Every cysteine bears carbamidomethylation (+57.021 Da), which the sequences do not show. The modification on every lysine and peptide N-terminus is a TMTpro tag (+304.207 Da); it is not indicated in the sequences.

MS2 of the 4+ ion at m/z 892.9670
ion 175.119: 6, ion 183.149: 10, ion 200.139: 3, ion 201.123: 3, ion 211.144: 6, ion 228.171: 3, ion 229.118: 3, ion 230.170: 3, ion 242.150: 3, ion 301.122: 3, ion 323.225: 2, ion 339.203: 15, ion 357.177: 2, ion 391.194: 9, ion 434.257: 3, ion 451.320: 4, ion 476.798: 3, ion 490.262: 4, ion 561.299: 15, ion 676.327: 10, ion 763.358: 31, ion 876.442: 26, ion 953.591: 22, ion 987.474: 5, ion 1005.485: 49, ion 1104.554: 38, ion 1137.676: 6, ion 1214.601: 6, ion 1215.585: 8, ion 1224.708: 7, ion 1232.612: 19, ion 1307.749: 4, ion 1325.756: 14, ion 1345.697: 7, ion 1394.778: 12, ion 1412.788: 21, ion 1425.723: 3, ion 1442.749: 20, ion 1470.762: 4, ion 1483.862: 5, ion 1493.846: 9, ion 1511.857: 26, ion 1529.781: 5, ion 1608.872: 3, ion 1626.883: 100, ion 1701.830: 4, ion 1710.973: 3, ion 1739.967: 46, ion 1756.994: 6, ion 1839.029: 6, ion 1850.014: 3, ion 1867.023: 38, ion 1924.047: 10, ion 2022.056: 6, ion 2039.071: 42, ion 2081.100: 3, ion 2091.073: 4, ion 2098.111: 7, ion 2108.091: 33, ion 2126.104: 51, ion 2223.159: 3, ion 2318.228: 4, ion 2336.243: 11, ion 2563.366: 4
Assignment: ESKPSSTSVDLQGDSPLQVEISDAVSER (0.99)
Mods: only the fixed ones | Chemical formula: C138[13C]14H252N36[15N]4O57 | Precursor mass error: -0.3 ppm | Bonds covered: 23 of 27 | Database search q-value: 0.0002 | Protein match: Sorting nexin (Snx32, F1LU14) | Position in protein: 18-45 | Organism: Rattus norvegicus | Measured neutral mass: 3567.839 Da | Order not fixed by the main ion series: S2-K3, P4-S5, G13-D14, S26-E27
Peaks accounted for: 175.119 y1 | 391.194 y3 | 490.262 y4 | 561.299 y5 | 676.327 y6 | 763.358 y7 | 876.442 y8 | 1005.485 y9 | 1104.554 y10 | 1232.612 y11 | 1345.697 y12 | 1442.749 y13 | 1529.781 y14 | 1701.830 y16 | 434.257 b1 | 953.591 b3 | 1137.676 b5 | 1224.708 b6 | 1325.756 b7 | 1412.788 b8 | 1511.857 b9 | 1626.883 b10 | 1739.967 b11 | 987.474 y9-H2O | 1214.601 y11-H2O | 1215.585 y11-NH3 | 1425.723 y13-NH3 | 1307.749 b7-H2O | 1394.778 b8-H2O | 1493.846 b9-H2O | 1608.872 b10-H2O | 1850.014 b12-H2O | 2022.056 b14-H2O | 1483.862 a9 | 183.149 internal PL-CO | 201.123 internal IS | 211.144 internal PL | 229.118 internal DL | 242.150 internal LQ | 339.203 internal PLQ | 357.177 internal DLQ

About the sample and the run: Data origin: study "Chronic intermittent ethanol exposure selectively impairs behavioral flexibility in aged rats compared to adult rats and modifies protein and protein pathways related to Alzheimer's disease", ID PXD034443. Sample from Rattus norvegicus. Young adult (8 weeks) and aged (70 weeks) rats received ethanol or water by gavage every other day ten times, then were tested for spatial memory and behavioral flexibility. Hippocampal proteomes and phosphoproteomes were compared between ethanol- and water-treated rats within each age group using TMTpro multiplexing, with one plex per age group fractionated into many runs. Sample conditions: material: hippocampus; time: young adult (8 weeks old at start); tmt mix: ethanol gavage and water gavage rats; fraction: 16. Protein cleavage by trypsin. The instrument was Q Exactive HF.